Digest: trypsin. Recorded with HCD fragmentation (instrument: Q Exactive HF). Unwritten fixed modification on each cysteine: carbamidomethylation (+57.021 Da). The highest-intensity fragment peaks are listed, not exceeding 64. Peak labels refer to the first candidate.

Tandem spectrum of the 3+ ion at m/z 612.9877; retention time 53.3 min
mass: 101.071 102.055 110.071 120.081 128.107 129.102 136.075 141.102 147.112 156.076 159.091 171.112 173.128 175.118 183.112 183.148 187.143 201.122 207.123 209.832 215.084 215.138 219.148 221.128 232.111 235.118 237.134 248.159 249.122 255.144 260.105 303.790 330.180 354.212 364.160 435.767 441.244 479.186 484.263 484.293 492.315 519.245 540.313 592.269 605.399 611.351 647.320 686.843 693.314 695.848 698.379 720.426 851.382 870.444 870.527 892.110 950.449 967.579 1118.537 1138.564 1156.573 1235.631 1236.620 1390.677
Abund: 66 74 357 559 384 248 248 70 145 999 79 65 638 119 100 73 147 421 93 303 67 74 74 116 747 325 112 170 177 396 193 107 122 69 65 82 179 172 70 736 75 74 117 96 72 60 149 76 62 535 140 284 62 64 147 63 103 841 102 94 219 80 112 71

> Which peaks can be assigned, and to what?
{"imm E": 102.055, "imm H": 110.071, "imm F": 120.081, "y1": 156.076, "int AV": 171.112, "a2": 173.128, "b2-H2O": 183.112, "int LT-CO": 187.143, "b2": 201.122, "int PH-CO": 207.123, "int LT": 215.138, "y4++": 221.128, "int PH": 235.118, "y2-H2O": 237.134, "int TF": 249.122, "y2": 255.144, "b3-H2O": 330.180, "y3": 354.212, "int PHE": 364.160, "y4": 441.244, "int PHED": 479.186, "y5": 540.313, "int PHEDL": 592.269, "y6": 611.351, "y12++": 647.320, "y13-H2O++": 686.843, "int PHEDLT": 693.314, "y13++": 695.848, "y7": 698.379, "y11-H2O": 1138.564, "y11": 1156.573, "y13": 1390.677}

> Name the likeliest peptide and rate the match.
1) VTFVPHEDLTSAVSVVH (confidence 99%)

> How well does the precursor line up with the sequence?
The calculated m/z is 612.9879, so the error is -0.3 ppm.